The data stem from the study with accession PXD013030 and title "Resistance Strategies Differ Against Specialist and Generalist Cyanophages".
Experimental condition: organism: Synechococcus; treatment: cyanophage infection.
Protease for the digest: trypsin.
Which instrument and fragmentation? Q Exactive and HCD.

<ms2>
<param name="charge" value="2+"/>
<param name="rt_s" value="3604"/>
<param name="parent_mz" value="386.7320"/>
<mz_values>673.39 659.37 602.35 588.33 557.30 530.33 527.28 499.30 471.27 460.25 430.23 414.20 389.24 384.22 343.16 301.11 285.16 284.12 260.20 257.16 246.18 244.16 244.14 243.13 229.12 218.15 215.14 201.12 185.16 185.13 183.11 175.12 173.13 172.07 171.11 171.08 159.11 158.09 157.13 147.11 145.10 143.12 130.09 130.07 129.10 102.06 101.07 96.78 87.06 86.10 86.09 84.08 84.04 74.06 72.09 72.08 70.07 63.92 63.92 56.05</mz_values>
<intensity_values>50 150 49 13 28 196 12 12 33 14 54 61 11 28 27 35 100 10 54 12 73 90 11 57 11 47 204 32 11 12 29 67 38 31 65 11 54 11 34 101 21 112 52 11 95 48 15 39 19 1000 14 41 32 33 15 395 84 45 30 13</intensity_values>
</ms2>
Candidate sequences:
#1 LEGNIVK	0.80
#2 LEGNLVK	0.10
These differ only by I and L, which have the same mass.
What each peak is (best match): 147.11 (y1), 246.18 (y2), 530.33 (y5), 659.37 (y6), 243.13 (b2), 414.20 (b4), 527.28 (b5), 129.10 (y1-H2O), 130.09 (y1-NH3), 215.14 (a2), 172.07 (int(GN)), 285.16 (int(GNI)), 301.11 (int(EGN)), 384.22 (int(GNIV)), 72.08 (imm(V)), 84.04 (imm(E-H2O)), 84.08 (imm(K-NH3)), 86.10 (imm(L/I)), 87.06 (imm(N)), 102.06 (imm(E))